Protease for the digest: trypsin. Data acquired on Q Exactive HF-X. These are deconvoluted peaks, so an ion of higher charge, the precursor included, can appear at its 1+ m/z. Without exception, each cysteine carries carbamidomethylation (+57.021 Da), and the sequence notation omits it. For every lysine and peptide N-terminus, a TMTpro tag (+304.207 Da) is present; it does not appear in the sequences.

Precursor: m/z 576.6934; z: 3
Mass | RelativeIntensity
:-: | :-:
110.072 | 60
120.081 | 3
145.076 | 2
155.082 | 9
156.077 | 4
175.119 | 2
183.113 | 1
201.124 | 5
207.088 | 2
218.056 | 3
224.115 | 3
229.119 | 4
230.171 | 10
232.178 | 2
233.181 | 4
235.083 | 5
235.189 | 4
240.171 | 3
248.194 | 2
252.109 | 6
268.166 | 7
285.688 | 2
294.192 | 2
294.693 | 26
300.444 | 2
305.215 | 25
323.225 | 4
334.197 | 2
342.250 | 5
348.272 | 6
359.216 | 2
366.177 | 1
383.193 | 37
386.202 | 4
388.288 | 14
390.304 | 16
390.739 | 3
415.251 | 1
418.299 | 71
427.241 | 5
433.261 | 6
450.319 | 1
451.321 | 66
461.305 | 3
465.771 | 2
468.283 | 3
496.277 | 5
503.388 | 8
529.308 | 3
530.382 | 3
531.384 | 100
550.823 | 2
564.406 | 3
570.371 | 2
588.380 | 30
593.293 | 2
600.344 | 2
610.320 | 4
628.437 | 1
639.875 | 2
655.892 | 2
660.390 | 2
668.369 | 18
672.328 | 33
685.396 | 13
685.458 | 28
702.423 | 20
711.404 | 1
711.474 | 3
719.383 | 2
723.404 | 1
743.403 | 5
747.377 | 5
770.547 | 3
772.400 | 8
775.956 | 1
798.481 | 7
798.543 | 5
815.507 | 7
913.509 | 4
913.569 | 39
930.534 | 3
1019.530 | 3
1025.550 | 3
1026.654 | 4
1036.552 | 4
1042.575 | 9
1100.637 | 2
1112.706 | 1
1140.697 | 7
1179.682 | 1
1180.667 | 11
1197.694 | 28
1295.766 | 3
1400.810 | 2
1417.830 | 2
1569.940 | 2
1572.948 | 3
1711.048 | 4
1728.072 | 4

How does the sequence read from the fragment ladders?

From precursor m/z 576.6934 and charge 3+, the neutral mass comes to 1727.058 Da.

Here is the y series, read from the C-terminus and starting from water plus a proton (19.018):
y1 451.321: +432.303 = K(+304.21)
y2 588.380: +137.059 = H
y3 702.423: +114.043 = N
y4 815.507: +113.084 = L/I
y5 930.534: +115.027 = D
y7 1100.637: +170.103 = a gap (could be A + V, or G + L/I, in either order)
y8 1197.694: +97.057 = P
End of the y ladder to MH+: 530.37 = a mass that would fit L/I + L/I, after taking off the terminal +304.21

b series (read from the N-terminus; start 1.007, a proton):
b1 418.299: +417.292 = L/I with the terminal +304.21
b2 531.384: +113.085 = L/I
b3 628.437: +97.053 = P
b4 685.458: +57.021 = G
b5 798.543: +113.085 = L/I
b6 913.569: +115.026 = D
b7 1026.654: +113.085 = L/I
b8 1140.697: +114.043 = N
Gap from the last b ion to MH+ - H2O: 569.36 = a gap (could be H + K(+304.21), in either order)

The match is the peptide LLPGLDLNHK. Its calculated mass is 1727.059 Da. These steps cannot tell L from I.

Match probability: 0.99
Peak identities: 110.072 is immonium H | 155.082 is internal PG | 201.124 is internal LD-CO | 224.115 is internal NH-CO | 229.119 is internal LD | 252.109 is internal NH | 268.166 is internal LPG | 294.693 is y2²⁺ | 305.215 is intact tag | 383.193 is internal PGLD | 390.304 is a1 | 418.299 is b1 | 451.321 is y1 | 465.771 is y5²⁺ | 496.277 is internal PGLDL | 503.388 is a2 | 531.384 is b2 | 550.823 is y7²⁺ | 570.371 is y2-H2O | 588.380 is y2 | 610.320 is internal PGLDLN | 628.437 is b3 | 655.892 is y9²⁺ | 685.396 is y3-NH3 | 685.458 is b4 | 702.423 is y3 | 770.547 is a5 | 798.481 is y4-NH3 | 798.543 is b5 | 815.507 is y4 | 913.509 is y5-NH3 | 913.569 is b6 | 930.534 is y5 | 1026.654 is b7 | 1100.637 is y7 | 1112.706 is a8 | 1140.697 is b8 | 1179.682 is y8-H2O | 1180.667 is y8-NH3 | 1197.694 is y8 | 1728.072 is prec